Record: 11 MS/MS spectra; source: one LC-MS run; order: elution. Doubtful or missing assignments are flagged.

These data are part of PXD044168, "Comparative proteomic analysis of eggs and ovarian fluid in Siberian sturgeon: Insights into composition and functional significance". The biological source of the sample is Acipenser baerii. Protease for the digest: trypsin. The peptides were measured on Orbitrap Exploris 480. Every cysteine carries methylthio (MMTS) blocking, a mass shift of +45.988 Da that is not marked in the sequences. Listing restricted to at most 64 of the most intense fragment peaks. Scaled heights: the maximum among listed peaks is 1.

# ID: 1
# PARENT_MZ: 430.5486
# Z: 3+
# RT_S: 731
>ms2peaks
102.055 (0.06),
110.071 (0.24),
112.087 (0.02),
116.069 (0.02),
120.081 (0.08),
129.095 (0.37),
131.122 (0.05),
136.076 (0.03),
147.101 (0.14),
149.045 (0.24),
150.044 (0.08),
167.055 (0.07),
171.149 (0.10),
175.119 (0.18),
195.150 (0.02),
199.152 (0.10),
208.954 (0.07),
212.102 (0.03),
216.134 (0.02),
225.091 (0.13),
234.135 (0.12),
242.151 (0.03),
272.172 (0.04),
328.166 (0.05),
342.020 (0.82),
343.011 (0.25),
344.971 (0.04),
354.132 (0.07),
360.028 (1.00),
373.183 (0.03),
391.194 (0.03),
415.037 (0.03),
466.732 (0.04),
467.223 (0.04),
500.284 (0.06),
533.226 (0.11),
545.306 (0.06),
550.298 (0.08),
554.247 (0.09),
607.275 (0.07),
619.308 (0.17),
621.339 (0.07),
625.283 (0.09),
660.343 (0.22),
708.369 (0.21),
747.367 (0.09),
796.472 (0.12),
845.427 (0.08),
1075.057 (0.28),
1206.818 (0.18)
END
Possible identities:
- EQVSHSAFVER as its M+1 isotope	0.95
Molecular formula: C55H85N17O19
Assigned peaks: 175.119 = y1, 550.298 = y4, 621.339 = y5, 708.369 = y6, 845.427 = y7, 466.732 = y8(2+), 102.055 = a1, 110.071 = imm H, 112.087 = imm R-17, 120.081 = imm F

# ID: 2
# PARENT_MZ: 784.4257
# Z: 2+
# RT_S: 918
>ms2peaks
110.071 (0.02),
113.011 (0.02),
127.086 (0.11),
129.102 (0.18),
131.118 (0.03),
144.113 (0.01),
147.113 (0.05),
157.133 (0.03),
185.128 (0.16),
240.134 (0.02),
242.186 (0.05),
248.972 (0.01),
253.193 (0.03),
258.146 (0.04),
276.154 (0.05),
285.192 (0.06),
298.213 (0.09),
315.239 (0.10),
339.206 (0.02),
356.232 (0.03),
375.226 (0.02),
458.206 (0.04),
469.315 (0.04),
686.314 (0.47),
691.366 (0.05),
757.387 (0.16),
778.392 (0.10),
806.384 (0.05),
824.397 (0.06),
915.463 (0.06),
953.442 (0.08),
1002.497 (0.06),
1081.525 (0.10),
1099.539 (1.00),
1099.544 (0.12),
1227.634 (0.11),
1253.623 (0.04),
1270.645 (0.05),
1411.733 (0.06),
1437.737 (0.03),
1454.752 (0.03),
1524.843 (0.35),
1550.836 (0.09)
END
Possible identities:
- IALK[Carbamyl]PSHSSGATVEK	0.90
Molecular formula: C67H114N20O23
Error: +0.2 ppm
Assigned peaks: 147.113 = y1, 276.154 = y2, 375.226 = y3, 691.366 = y7, 778.392 = y8, 915.463 = y9, 1002.497 = y10, 1099.539 = y11, 1270.645 = y12, 1454.752 = y14, 185.128 = b2, 298.213 = b3, 469.315 = b4, 129.102 = y1-18, 258.146 = y2-18, 1081.525 = y11-18, 1253.623 = y12-17, 1437.737 = y14-17, 157.133 = a2, 285.192 = LK[Carbamyl] internal, 356.232 = ALK[Carbamyl] internal, 110.071 = imm H

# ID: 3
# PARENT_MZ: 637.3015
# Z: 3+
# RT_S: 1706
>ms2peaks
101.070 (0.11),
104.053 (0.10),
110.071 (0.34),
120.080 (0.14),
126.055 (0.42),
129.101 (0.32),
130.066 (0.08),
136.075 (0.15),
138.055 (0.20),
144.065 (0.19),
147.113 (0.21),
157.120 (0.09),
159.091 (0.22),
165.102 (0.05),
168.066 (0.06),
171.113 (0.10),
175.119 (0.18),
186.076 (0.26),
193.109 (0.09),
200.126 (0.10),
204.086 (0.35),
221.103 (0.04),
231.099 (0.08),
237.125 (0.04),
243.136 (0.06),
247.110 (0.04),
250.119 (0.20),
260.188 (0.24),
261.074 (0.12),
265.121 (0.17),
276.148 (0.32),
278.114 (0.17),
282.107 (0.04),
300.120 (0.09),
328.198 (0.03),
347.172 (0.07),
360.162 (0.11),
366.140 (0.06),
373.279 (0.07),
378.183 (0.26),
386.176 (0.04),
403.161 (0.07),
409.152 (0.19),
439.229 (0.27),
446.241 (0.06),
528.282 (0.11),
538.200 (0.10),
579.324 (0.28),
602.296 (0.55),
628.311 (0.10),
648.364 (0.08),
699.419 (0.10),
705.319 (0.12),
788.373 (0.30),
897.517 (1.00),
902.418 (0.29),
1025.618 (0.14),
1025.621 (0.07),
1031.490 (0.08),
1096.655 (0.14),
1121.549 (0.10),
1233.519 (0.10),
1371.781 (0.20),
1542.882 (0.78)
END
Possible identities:
- HKELAPSDENWYYTR as its M+1 isotope	0.99
Molecular formula: C86H121N23O27
Assigned peaks: 175.119 = y1, 439.229 = y3, 602.296 = y4, 788.373 = y5, 902.418 = y6, 1233.519 = y9, 579.324 = b5, 386.176 = y5-17(2+), 378.183 = b3-17, 282.107 = PSD-18 internal, 300.120 = PSD internal, 110.071 = imm H, 136.075 = imm Y, 159.091 = imm W

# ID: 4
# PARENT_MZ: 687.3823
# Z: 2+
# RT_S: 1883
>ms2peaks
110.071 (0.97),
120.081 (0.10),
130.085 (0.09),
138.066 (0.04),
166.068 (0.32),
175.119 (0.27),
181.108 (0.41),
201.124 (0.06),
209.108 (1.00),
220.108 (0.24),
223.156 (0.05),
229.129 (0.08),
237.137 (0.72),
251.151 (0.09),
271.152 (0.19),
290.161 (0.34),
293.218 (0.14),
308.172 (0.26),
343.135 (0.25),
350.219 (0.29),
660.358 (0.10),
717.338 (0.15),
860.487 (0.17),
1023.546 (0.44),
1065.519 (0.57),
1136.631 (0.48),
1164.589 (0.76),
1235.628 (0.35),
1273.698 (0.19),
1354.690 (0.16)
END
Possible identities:
- VHLYSIQGNTLK as its M+1 isotope	0.90
Molecular formula: C62H101N17O18
Assigned peaks: 660.358 = y6, 860.487 = y8, 1023.546 = y9, 1136.631 = y10, 1273.698 = y11, 237.137 = b2, 350.219 = b3, 130.085 = y1-17, 110.071 = imm H

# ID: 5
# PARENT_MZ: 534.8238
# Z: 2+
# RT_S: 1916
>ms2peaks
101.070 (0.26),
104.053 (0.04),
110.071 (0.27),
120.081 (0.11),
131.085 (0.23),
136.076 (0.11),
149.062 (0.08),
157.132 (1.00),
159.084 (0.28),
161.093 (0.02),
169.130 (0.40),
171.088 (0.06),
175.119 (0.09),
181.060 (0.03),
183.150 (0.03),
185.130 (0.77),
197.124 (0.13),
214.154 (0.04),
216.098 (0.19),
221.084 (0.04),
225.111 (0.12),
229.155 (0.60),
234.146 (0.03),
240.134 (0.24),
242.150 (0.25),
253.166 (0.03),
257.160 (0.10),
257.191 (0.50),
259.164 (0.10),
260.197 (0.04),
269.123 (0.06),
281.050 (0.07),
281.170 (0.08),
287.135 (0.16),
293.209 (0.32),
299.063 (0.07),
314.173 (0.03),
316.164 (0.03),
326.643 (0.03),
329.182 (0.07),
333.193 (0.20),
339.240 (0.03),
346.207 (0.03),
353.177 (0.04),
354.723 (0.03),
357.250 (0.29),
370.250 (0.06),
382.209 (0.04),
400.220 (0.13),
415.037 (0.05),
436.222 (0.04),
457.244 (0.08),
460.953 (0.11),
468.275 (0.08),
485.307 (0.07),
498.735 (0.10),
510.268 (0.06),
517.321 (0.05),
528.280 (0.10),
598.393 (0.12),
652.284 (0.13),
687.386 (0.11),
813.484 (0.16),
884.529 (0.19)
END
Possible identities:
- ALASQLQKPI	0.99
Molecular formula: C48H85N13O14
Error: -0.8 ppm
Peptide ends: one end was not made by the enzyme
Assigned peaks: 229.155 = y2, 357.250 = y3, 485.307 = y4, 598.393 = y5, 813.484 = y7, 884.529 = y8, 185.130 = b2, 339.240 = y3-18, 157.132 = a2, 269.123 = ASQ-18 internal, 287.135 = ASQ internal, 329.182 = SQL internal, 400.220 = LASQ internal, 457.244 = SQLQ internal, 101.070 = imm Q

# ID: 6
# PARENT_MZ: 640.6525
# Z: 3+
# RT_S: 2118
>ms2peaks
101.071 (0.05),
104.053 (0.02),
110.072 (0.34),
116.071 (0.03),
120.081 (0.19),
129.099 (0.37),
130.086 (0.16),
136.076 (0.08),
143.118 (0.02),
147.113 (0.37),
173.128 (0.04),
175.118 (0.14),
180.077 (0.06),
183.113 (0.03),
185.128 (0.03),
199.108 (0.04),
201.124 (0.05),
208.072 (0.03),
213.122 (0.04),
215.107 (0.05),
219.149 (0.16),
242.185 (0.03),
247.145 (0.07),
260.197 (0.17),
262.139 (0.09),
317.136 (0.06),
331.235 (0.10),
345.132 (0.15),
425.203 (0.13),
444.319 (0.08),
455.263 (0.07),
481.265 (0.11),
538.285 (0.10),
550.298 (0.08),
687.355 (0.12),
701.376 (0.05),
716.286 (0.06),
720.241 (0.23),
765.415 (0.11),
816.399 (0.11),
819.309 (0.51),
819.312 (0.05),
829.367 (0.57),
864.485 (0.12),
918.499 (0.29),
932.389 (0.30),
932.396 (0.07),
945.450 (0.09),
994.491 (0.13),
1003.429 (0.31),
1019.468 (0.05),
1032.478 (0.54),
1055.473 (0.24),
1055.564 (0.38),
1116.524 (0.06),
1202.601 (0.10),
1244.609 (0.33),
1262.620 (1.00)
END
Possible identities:
- LEREEGDPEVQVLYDK as its M+1 isotope	0.99
Molecular formula: C83H131N21O31
Assigned peaks: 147.113 = y1, 262.139 = y2, 425.203 = y3, 538.285 = y4, 765.415 = y6, 864.485 = y7, 1262.620 = y11, 829.367 = b7, 1055.473 = b9, 130.086 = y1-17, 1244.609 = y11-18, 101.071 = imm Q, 136.076 = imm Y

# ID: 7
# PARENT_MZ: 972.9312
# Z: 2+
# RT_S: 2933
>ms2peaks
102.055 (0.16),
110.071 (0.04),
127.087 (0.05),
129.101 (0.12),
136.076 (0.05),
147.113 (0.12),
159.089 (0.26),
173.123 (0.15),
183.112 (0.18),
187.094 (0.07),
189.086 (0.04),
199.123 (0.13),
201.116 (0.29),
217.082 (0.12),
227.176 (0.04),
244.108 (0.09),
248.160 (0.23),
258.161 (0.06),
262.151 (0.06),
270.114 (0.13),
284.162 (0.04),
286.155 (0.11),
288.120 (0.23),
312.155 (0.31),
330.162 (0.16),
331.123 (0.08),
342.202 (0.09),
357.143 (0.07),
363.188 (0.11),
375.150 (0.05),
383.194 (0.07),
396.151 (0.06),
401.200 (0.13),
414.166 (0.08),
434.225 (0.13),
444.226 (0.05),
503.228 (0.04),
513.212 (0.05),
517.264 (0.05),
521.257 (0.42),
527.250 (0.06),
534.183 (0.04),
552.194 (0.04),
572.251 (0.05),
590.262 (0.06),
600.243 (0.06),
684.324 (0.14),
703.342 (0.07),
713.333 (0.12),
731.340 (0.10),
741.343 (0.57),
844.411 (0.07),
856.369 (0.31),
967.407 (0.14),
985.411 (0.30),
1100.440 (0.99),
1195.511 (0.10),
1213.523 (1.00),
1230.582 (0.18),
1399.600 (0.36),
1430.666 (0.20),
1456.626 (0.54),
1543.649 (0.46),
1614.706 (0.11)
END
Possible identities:
- LSEASGWLDEDGYSADTK as its M+1 isotope	0.99
Molecular formula: C83H122N20O34
Assigned peaks: 147.113 = y1, 248.160 = y2, 363.188 = y3, 434.225 = y4, 521.257 = y5, 684.324 = y6, 741.343 = y7, 856.369 = y8, 985.411 = y9, 1100.440 = y10, 1213.523 = y11, 1399.600 = y12, 1456.626 = y13, 1543.649 = y14, 1614.706 = y15, 330.162 = b3, 401.200 = b4, 731.340 = b7, 129.101 = y1-18, 967.407 = y9-18, 1195.511 = y11-18, 183.112 = b2-18, 312.155 = b3-18, 383.194 = b4-18, 527.250 = b6-18, 713.333 = b7-18, 703.342 = a7, 189.086 = SE-28 internal, 217.082 = SE internal, 244.108 = GW internal, 288.120 = SEA internal, 375.150 = SEAS internal, 444.226 = SGWL internal, 102.055 = imm E, 136.076 = imm Y, 159.089 = imm W

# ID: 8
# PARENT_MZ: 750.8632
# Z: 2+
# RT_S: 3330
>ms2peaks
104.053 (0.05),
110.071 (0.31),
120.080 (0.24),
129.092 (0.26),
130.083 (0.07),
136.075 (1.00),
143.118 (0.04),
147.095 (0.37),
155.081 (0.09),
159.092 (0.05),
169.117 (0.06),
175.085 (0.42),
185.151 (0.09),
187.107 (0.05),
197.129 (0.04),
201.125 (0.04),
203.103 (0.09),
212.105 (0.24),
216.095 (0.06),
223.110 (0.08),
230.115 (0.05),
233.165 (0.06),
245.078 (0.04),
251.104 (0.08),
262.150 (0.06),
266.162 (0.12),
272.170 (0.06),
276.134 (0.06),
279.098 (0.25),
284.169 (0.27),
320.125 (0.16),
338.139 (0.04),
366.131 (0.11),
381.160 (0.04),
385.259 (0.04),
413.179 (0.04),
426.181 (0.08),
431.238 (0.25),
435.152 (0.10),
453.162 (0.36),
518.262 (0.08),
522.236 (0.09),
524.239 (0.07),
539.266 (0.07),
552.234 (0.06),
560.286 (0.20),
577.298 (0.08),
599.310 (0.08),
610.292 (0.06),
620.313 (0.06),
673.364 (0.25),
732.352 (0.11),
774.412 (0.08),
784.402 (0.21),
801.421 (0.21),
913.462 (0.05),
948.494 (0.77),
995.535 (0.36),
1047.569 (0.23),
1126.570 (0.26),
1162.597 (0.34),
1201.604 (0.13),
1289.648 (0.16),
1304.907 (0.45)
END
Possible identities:
- SSYDVFQLEFHK as its M+1 isotope	0.99
Molecular formula: C70H98N16O21
Assigned peaks: 284.169 = y2, 431.238 = y3, 560.286 = y4, 673.364 = y5, 801.421 = y6, 948.494 = y7, 1047.569 = y8, 1162.597 = y9, 338.139 = b3, 453.162 = b4, 552.234 = b5, 266.162 = y2-18, 784.402 = y6-17, 320.125 = b3-18, 435.152 = b4-18, 524.239 = a5, 223.110 = SY-28 internal, 251.104 = SY internal, 276.134 = FQ internal, 279.098 = YD internal, 366.131 = SYD internal, 518.262 = FQLE internal, 110.071 = imm H, 120.080 = imm F, 136.075 = imm Y

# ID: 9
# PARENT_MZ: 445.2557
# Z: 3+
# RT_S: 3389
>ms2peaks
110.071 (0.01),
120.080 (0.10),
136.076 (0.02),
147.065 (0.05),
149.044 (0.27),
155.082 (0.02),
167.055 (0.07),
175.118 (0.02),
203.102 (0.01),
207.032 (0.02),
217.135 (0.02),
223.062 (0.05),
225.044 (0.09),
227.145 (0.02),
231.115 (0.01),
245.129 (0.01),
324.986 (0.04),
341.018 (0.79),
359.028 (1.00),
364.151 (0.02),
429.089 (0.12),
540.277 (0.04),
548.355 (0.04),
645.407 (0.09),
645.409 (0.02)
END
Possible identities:
- KANPEFPFLIR as its M+2 isotope	0.75
Assigned peaks: 175.118 = y1, 548.355 = y4, 645.409 = y5, 540.277 = b5, 120.080 = imm F

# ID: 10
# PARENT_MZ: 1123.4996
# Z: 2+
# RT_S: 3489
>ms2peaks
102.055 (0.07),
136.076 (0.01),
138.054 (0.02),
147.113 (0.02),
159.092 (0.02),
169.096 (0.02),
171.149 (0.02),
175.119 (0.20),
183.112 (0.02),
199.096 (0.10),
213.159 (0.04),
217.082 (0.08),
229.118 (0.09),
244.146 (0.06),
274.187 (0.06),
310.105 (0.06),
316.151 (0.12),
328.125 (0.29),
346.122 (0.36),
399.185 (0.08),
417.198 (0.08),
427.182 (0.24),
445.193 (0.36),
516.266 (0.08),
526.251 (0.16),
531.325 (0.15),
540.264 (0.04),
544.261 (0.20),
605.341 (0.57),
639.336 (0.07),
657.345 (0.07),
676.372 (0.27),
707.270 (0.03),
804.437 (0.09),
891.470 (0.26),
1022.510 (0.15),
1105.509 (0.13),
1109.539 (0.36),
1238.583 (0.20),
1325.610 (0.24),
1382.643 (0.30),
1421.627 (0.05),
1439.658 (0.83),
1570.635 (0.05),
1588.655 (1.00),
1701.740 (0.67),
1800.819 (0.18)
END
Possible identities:
- ESEVVLCGGSESMSQAPYAVR as its M+1 isotope	0.99
Molecular formula: C92H149N25O34S3
Assigned peaks: 175.119 = y1, 274.187 = y2, 605.341 = y5, 676.372 = y6, 804.437 = y7, 891.470 = y8, 1022.510 = y9, 1109.539 = y10, 1238.583 = y11, 1325.610 = y12, 1382.643 = y13, 1439.658 = y14, 1588.655 = y15, 1701.740 = y16, 1800.819 = y17, 217.082 = b2, 346.122 = b3, 445.193 = b4, 544.261 = b5, 657.345 = b6, 1570.635 = y15-18, 427.182 = b4-18, 526.251 = b5-18, 639.336 = b6-18, 102.055 = a1, 417.198 = a4, 516.266 = a5, 169.096 = AP internal, 213.159 = VL internal, 229.118 = EV internal, 316.151 = SEV internal, 136.076 = imm Y

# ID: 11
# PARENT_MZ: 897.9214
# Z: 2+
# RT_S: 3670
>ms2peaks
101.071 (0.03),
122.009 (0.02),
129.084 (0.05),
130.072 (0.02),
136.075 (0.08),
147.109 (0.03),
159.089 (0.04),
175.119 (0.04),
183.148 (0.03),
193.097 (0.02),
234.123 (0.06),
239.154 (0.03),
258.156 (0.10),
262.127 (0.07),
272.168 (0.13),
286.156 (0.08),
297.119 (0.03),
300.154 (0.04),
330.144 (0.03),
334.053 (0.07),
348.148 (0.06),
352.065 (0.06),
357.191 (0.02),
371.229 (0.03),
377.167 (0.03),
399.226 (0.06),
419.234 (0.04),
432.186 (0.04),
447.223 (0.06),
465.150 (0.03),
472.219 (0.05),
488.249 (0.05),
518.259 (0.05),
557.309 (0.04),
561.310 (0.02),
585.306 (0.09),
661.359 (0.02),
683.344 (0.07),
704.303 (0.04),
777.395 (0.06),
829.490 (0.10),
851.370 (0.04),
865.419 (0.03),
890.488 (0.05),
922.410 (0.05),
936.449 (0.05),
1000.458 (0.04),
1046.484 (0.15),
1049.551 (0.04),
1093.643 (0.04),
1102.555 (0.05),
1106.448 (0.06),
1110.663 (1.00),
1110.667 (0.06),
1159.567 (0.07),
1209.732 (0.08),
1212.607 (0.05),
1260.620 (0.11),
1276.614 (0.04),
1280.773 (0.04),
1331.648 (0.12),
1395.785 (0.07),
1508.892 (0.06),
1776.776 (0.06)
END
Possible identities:
- NFAGQYLYM[Oxidation]EAAFPR as its M+1 isotope	0.55
Assigned peaks: 175.119 = y1, 272.168 = y2, 419.234 = y3, 561.310 = y5, 1000.458 = y8, 1276.614 = y10, 936.449 = y8-64, 1212.607 = y10-64, 234.123 = a2, 865.419 = precursor-64(2+), 101.071 = imm Q, 136.075 = imm Y